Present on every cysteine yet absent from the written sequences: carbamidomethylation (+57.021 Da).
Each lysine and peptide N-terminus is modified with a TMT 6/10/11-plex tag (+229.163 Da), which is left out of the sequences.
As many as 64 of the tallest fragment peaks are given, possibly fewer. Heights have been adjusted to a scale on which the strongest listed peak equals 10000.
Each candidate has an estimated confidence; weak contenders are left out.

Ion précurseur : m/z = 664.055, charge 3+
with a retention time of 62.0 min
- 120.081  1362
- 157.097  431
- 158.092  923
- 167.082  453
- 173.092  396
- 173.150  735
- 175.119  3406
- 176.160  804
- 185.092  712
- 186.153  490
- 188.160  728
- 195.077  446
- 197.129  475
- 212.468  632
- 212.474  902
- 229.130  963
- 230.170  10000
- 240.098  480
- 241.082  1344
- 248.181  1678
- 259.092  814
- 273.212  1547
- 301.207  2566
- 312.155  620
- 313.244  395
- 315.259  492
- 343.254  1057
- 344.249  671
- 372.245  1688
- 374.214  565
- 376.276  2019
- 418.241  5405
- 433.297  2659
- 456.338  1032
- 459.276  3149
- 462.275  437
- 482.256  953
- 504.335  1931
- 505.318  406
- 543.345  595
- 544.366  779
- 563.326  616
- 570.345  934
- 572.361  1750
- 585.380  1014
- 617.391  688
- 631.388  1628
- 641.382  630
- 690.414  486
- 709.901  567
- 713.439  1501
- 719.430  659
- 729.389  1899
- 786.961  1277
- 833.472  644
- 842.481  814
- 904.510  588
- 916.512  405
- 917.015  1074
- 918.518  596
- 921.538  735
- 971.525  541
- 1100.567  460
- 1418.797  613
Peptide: AASIFGGAKPVDTAAR
Estimated probability: 0.99
PTMs: only the fixed ones
Molecular formula: C83[13C]8H150N22[15N]2O25
Share of listed intensity explained: 58%
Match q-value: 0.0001
From protein: Eukaryotic translation initiation factor 4B (Eif4b, Q8BGD9)
Organism: Mus musculus
Order not shown by the fragments: P10-D12, T13-A15
Ion assignments:
| m/z | ion |
|---|---|
| 175.12 | y1 |
| 418.24 | y4 |
| 729.39 | y7 |
| 1418.80 | y12 |
| 709.90 | y12++ |
| 301.21 | b1 |
| 372.25 | b2 |
| 459.28 | b3 |
| 572.36 | b4 |
| 719.43 | b5 |
| 833.47 | b7 |
| 904.51 | b8 |
| 631.39 | b9++ |
| 786.96 | b12++ |
| 158.09 | y1-NH3 |
| 229.13 | y2-NH3 |
| 570.35 | y9-H2O++ |
| 273.21 | a1 |
| 344.25 | a2 |
| 544.37 | a4 |
| 173.09 | int TA |
| 197.13 | int PV |
| 312.16 | int PVD |
| 543.35 | int GGAK |
| 120.08 | immonium F |
| 230.17 | cleaved tag |

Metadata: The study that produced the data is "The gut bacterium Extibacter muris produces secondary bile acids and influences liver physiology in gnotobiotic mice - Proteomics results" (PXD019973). This sample is of Mus musculus origin. For digestion, trypsin was used. Analysis was carried out on Q Exactive HF.